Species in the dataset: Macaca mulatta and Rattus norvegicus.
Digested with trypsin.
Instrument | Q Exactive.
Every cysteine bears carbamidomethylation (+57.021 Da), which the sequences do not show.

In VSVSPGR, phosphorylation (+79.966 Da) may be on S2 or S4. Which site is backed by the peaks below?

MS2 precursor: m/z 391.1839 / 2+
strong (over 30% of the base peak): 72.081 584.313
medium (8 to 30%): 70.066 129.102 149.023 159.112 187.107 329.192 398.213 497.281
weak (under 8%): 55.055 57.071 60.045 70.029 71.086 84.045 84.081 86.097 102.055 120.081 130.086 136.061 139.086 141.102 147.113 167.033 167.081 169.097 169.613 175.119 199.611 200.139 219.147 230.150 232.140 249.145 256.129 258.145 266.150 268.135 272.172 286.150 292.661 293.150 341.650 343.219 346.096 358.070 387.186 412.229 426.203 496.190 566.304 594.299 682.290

The site is S4, that is, VSVS(+79.97)PGR. When tested against b2 at 187.107 and y4 at 496.190, the placement at S4 holds and the placement at S2 does not.

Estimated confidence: almost certain
Matched peaks:
60.045,S immonium
70.066,P immonium
72.081,V immonium
159.112,a2
169.097,b2-H2O
175.119,y1
187.107,b2
199.611,y4-H3PO4²⁺
232.140,y2
249.145,y5-H3PO4²⁺
292.661,y6-H3PO4²⁺
329.192,y3
341.650,y6²⁺
398.213,y4-H3PO4
496.190,y4
497.281,y5-H3PO4
584.313,y6-H3PO4
682.290,y6